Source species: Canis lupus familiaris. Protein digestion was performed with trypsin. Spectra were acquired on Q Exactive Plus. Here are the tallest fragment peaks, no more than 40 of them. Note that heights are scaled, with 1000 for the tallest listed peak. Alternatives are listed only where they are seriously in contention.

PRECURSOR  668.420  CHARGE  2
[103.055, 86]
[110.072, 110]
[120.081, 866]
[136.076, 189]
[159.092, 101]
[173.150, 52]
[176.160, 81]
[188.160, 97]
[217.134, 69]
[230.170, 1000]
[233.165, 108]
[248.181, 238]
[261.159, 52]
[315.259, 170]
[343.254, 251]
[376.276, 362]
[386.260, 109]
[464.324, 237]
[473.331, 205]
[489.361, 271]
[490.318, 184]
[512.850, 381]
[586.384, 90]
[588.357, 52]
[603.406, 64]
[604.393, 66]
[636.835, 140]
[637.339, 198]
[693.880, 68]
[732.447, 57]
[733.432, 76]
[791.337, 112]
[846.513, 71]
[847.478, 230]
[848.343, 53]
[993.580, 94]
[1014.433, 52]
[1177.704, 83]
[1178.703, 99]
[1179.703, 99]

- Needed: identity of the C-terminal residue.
  K = lysine.

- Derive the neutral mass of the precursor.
  The calculation (m/z − 1.00728) × 2 returns 1334.825 Da.

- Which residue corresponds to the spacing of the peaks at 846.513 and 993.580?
  A residue mass of 147.068, that of phenylalanine (F), matches the observed gap of 147.067.

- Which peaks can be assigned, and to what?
  376.276 y1 +K(tmt) | 489.361 y2 +I | 604.393 y3 +D | 733.432 y4 +E | 846.513 y5 +I | 993.580 y6 +F | 343.254 b1 +(tmt)-L | 490.318 b2 +F | 603.406 b3 +I | 732.447 b4 +E | 847.478 b5 +D | 586.384 y3-H2O | 315.259 a1 | 233.165 int(FI-CO) | 261.159 int(FI) | 120.081 F immonium | 230.170 intact tag

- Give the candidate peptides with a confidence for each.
  (tmt)-LFIEDIK(tmt)
Estimated probability: 99%

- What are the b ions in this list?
  b1, b2, b3, b4 and b5.

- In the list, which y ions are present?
  y1, y2, y3, y4, y5 and y6.